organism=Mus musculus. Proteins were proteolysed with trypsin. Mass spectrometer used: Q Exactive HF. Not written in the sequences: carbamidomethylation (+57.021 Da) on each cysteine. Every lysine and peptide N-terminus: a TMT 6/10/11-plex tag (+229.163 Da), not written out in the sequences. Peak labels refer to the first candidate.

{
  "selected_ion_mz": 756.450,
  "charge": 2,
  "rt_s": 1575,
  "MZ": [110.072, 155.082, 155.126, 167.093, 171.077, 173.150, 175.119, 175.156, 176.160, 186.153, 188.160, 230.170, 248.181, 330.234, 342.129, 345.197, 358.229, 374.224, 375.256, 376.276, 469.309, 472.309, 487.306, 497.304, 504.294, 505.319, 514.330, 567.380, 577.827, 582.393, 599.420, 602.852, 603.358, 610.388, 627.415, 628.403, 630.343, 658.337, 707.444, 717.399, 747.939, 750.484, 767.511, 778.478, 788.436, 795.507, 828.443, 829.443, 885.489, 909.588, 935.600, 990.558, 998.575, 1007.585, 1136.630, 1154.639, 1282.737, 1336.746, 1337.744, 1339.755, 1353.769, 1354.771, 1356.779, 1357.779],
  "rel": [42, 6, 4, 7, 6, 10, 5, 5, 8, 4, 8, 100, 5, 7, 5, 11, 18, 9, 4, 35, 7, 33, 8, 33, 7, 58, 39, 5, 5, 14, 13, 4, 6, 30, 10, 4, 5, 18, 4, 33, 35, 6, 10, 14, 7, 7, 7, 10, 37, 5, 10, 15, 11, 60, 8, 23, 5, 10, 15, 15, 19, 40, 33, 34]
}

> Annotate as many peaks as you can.
  376.276 y1 +K
  505.319 y2 +E
  717.399 y4 +PD
  788.436 y5 +A
  885.489 y6 +P
  998.575 y7 +L
  358.229 b1 +Q
  514.330 b2 +R
  627.415 b3 +L
  795.507 b5 +PA
  1007.585 b7 +PD
  504.294 b7++
  1136.630 b8 +E
  487.306 y2-H2O
  497.304 b2-NH3
  610.388 b3-NH3
  707.444 b4-NH3
  778.478 b5-NH3
  990.558 b7-NH3
  330.234 a1
  599.420 a3
  767.511 a5
  747.939 parent-NH3++
  342.129 internal PDE
  230.170 whole tag

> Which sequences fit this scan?
#1 QRLPAPDEK (prob. 0.90)

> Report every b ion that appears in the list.
b1, b2, b3, b5, b7 and b8.

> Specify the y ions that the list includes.
y1, y2, y4, y5, y6 and y7.

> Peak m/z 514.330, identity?
m/z 514.330 is identified as b2, representing the first 2 residues (QR), charge 1+.

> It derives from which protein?
Glycogen phosphorylase, muscle form (Pygm, Q9WUB3), residues 833 to 841 (not unique: other genes encoding it, 1).